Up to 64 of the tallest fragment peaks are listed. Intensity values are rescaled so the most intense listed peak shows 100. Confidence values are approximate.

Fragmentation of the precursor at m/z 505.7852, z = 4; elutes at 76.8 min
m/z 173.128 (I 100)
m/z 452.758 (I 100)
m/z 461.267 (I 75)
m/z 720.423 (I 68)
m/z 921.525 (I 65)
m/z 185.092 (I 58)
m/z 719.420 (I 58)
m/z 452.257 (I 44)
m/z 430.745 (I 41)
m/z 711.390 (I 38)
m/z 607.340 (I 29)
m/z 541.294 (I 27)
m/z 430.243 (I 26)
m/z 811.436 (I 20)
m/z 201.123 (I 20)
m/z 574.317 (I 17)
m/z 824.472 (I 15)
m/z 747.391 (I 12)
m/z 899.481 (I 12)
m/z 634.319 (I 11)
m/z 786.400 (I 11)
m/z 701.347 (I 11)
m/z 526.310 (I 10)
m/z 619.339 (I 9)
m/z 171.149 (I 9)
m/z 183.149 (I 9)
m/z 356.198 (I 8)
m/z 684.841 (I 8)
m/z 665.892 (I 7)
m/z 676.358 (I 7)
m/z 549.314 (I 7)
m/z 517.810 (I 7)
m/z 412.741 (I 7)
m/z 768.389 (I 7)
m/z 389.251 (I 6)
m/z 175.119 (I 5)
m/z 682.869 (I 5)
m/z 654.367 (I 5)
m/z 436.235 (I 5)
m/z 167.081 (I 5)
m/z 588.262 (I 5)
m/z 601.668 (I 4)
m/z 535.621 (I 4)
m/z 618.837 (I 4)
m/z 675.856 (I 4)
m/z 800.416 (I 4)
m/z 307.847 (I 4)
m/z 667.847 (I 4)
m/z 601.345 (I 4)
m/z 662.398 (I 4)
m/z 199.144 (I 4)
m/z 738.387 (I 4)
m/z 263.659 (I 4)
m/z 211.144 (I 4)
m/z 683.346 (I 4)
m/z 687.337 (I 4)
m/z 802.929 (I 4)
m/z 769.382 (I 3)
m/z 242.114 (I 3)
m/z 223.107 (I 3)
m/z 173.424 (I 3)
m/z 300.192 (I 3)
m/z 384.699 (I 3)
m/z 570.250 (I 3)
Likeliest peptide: SIVVKENDTLPLGQHTLR [99%]
Modified residues: none | Precursor mass error: +0.2 ppm | Explained intensity: 61% | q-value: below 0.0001 | From protein: Metallo-beta-lactamase domain protein (CLOSTASPAR_05243, C0D7J6) | Organism: [Clostridium] asparagiforme | Residues whose order the peaks leave open: S1-I2, N7-T9, T16-L17
Ion assignments: a(2) (173.128), y(8)-NH3++ (452.758), y(8)++ (461.267), y(8) (921.525), y(8)-H2O++ (452.257), y(6) (711.390), y(16)+++ (607.340), y(14)+++ (541.294), y(14)++ (811.436), b(2) (201.123), y(15)+++ (574.317), y(7) (824.472), y(13)++ (747.391), y(4) (526.310), internal-VV-CO (171.149), internal-LP-CO (183.149), y(6)++ (356.198), y(9)++ (517.810), y(7)++ (412.741), y(3) (389.251), y(1) (175.119), y(12)++ (682.869), y(5) (654.367), y(8)+++ (307.847), internal-VV (199.144), y(13)-H2O++ (738.387), y(4)++ (263.659), internal-LP (211.144), y(14)-NH3++ (802.929), b(3) (300.192)

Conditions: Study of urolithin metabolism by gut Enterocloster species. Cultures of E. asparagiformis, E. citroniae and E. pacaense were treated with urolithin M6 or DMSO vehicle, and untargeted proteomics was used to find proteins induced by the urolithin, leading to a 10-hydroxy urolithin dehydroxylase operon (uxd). Peptides were generated by digestion with trypsin. Spectra from Orbitrap Fusion.